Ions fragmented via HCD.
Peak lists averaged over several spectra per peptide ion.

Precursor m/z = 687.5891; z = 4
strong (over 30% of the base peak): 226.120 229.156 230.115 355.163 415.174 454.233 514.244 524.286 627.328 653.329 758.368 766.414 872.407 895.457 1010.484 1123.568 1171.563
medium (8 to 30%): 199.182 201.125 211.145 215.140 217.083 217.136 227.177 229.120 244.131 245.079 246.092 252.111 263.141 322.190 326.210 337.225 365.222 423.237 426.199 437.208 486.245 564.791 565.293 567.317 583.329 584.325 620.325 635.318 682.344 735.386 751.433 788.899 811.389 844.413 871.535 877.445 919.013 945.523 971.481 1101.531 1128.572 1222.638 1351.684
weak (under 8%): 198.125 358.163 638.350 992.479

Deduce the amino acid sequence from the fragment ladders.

Precursor m/z = 687.5891, charge = 4+, neutral mass = 2746.327 Da.

y ladder, starting at 19.018 for water plus a proton, read from the C-terminus:
y2 322.190: +303.172 = maybe F + R; order not shown
y3 423.237: +101.047 = T
y4 524.286: +101.049 = T
y5 653.329: +129.043 = E
y6 766.414: +113.085 = L/I
y7 895.457: +129.043 = E
y8 1010.484: +115.027 = D
y9 1123.568: +113.084 = L/I
y10 1222.638: +99.070 = V
y11 1351.684: +129.046 = E
From the last y ion up to MH+: 1395.65 = an unresolved gap

In the b series, reading runs from the N-terminus and begins at a proton (1.007):
b2 252.111: +251.104 = maybe H + N; order not shown
b3 415.174: +163.063 = Y
b4 514.244: +99.070 = V
b5 627.328: +113.084 = L/I
b6 758.368: +131.040 = M
b7 872.407: +114.039 = N
b8 971.481: +99.074 = V
b10 1171.563: +200.082 = maybe A + E; order not shown

The complement of y 1351.684 lies 225.09 from b 1171.563: maybe P + Q; order not shown

Together the steps give <gap 251.104>YVLMNV<gap 200.082><gap 225.09>EVLDELETT<gap 303.172>, with each open stretch written as its mass. I and L are not distinguished.

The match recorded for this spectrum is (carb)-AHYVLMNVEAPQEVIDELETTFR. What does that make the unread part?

- (carb)-AH: calculated 251.102, observed 251.104
- EA: calculated 200.080, observed 200.082
- PQ: calculated 225.111, observed 225.09
- FR: calculated 303.170, observed 303.172
Its calculated mass is 2746.327 Da, and the precursor gives 2746.327.

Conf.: 0.99
Peaks accounted for:
| m/z | ion |
|---|---|
| 198.125 | internal PQ-CO |
| 201.125 | internal VE-CO |
| 217.083 | internal DE-CO |
| 226.120 | internal PQ |
| 229.120 | internal VE |
| 245.079 | internal DE |
| 246.092 | internal MN |
| 252.111 | b2 |
| 263.141 | internal YV |
| 322.190 | y2 |
| 355.163 | internal PQE |
| 358.163 | internal IDE |
| 415.174 | b3 |
| 423.237 | y3 |
| 426.199 | internal EAPQ |
| 454.233 | internal PQEV |
| 486.245 | b8++ |
| 514.244 | b4 |
| 524.286 | y4 |
| 567.317 | internal PQEVI |
| 627.328 | b5 |
| 635.318 | y5-H2O |
| 653.329 | y5 |
| 682.344 | internal PQEVID |
| 758.368 | b6 |
| 766.414 | y6 |
| 788.899 | y13++ |
| 844.413 | a7 |
| 872.407 | b7 |
| 877.445 | y7-H2O |
| 895.457 | y7 |
| 971.481 | b8 |
| 992.479 | y8-H2O |
| 1010.484 | y8 |
| 1123.568 | y9 |
| 1171.563 | b10 |
| 1222.638 | y10 |
| 1351.684 | y11 |